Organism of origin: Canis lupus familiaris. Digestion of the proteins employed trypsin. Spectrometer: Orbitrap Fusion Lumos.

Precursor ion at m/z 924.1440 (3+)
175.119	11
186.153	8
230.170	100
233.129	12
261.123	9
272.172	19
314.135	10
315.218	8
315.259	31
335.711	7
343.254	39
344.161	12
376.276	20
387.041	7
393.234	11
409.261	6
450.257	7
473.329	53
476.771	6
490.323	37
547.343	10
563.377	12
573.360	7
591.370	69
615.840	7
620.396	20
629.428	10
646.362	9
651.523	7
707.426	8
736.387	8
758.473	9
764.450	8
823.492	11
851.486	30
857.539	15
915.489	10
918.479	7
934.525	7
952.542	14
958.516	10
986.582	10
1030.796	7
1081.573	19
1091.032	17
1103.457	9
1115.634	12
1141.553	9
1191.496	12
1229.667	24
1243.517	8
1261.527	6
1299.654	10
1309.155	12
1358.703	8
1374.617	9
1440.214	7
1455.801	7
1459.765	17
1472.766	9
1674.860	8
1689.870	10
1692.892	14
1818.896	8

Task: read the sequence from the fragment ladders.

In neutral form, the 3+ precursor at m/z 924.1440 has a mass of 2769.410 Da.

The y ions, taken from the C-terminus, build up from water plus a proton (19.018):
y1 175.119: +156.101 = R
y2 272.172: +97.053 = P
y3 629.428: +357.256 = K(+229.16)
y4 758.473: +129.045 = E
y5 857.539: +99.066 = V
y6 986.582: +129.043 = E
y7 1115.634: +129.052 = E
y8 1229.667: +114.033 = N
y9 1358.703: +129.036 = E
y10 1459.765: +101.062 = T
y? 1818.896: +359.131 = an open gap
Remaining mass between the last y ion and MH+: 951.52 = an open gap

Stepping through the b ions from the N-terminus, beginning from a proton (1.007):
b1 343.254: +342.247 = L/I with the terminal +229.16
b2 490.323: +147.069 = F
b3 591.370: +101.047 = T
b5 851.486: +260.116 = possibly L/I + M(+15.99), or P + Y (order not shown)
b6 952.542: +101.056 = T
b7 1081.573: +129.031 = E

b 1081.573 plus y 1459.765 differs from the neutral mass plus two protons by 230.09 = possibly E + T (order not shown)

So far the sequence reads (+229.16)-LFT[260.116]TE[230.09]TENEEVEK(+229.16)PR, with masses in place of the unread parts. Each L may be isoleucine.

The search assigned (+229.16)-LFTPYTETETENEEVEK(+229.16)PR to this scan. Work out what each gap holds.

- PY: calculated 260.116, observed 260.116
- TE: calculated 230.090, observed 230.09
Peptide mass: 2769.411 Da (calculated).

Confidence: 0.99
What each peak is: 175.119 is y(1) | 272.172 is y(2) | 629.428 is y(3) | 315.218 is y(3)++ | 758.473 is y(4) | 857.539 is y(5) | 986.582 is y(6) | 1115.634 is y(7) | 1229.667 is y(8) | 1358.703 is y(9) | 1459.765 is y(10) | 1818.896 is y(13) | 343.254 is b(1) | 490.323 is b(2) | 591.370 is b(3) | 851.486 is b(5) | 952.542 is b(6) | 1081.573 is b(7) | 573.360 is b(3)-H2O | 934.525 is b(6)-H2O | 315.259 is a(1) | 563.377 is a(3) | 823.492 is a(5) | 233.129 is int PY-CO | 261.123 is int PY | 230.170 is tag ion